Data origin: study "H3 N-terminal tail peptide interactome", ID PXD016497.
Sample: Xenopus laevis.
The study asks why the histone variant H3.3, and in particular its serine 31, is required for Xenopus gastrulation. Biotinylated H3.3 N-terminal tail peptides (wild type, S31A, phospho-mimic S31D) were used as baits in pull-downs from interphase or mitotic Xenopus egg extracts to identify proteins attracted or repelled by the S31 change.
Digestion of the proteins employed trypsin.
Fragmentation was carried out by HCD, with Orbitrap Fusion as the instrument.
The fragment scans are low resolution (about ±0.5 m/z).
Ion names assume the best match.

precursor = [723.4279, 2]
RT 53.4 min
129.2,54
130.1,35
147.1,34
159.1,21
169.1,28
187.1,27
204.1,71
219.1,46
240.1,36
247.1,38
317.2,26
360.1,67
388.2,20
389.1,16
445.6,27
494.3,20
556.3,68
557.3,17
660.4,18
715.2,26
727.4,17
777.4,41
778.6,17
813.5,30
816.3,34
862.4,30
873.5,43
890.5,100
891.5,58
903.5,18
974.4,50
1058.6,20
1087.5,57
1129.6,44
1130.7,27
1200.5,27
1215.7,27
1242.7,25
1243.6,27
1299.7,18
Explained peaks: [(147.1, "y1"), (204.1, "y2"), (317.2, "y3"), (388.2, "y4"), (556.3, "y6"), (777.4, "b7"), (890.5, "b8"), (494.3, "b9^2+"), (1058.6, "b10"), (1129.6, "b11"), (1242.7, "b12"), (1299.7, "b13"), (187.1, "y2-NH3"), (660.4, "b6-H2O"), (873.5, "b8-NH3"), (129.2, "a1"), (557.3, "y6 13C"), (778.6, "b7 13C"), (891.5, "b8 13C"), (1130.7, "b11 13C")]
Putative peptide: RYSALSVIPAALGK
Est. probability: 0.99
Next best: -
Precursor error: +0.7 ppm
Backbone bonds with an ion: 7 of 13
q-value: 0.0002
From protein: Prostamide/prostaglandin F synthase (prxl2b, Q6AZG8)
Residues: 107-120
Organism: Xenopus laevis
Observed mass: 1444.841 Da
Order not shown by the fragments: R1-V7